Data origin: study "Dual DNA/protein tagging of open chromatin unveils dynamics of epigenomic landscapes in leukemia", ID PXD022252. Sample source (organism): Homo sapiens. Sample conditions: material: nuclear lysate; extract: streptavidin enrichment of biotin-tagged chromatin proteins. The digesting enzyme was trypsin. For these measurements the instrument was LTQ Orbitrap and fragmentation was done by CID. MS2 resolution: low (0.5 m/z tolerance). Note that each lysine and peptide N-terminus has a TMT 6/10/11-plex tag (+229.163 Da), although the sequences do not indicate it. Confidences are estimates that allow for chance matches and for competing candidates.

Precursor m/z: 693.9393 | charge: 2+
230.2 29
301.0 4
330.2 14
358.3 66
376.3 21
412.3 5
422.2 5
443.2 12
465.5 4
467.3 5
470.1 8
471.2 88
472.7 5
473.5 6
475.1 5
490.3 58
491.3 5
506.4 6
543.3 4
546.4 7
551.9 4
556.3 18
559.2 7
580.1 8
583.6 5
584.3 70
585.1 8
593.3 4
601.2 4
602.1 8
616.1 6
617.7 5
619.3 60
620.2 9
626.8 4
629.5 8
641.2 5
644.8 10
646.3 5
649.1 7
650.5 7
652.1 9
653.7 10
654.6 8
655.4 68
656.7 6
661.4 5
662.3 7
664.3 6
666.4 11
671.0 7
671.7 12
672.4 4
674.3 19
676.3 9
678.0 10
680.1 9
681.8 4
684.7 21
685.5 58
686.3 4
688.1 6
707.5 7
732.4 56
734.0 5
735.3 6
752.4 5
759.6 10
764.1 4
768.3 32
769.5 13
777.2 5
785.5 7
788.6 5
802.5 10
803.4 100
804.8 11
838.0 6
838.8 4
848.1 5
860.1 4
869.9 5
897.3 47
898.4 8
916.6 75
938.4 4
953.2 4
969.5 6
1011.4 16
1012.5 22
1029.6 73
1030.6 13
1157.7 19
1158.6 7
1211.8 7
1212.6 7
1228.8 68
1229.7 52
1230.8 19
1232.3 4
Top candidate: QLIALENK 99%
Chemical formula: C57[13C]8H113N13[15N]2O17
Theoretical neutral mass: 1385.8648 Da
Error: -0.5 ppm
Bonds covered: 7 of 7
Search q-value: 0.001
Source protein: Serine/threonine-protein kinase TAO3 (TAOK3, Q9H2K8)
Organism: Homo sapiens
Observed mass: 1385.864 Da
Order not shown by the fragments: none
Fragment ions: a1 at 330.2 | b1 at 358.3 | y1 at 376.3 | a2 at 443.2 | b2 at 471.2 | y2 at 490.3 | y2 13C at 491.3 | a3 at 556.3 | b3 at 584.3 | y3-H2O at 601.2 | y3 at 619.3 | y3 13C at 620.2 | b4 at 655.4 | precursor-H2O²⁺ at 684.7 | y4 at 732.4 | y5-H2O at 785.5 | y5 at 803.4 | y6 at 916.6 | b7 at 1011.4 | y7-NH3 at 1012.5 | y7 at 1029.6 | y7 13C at 1030.6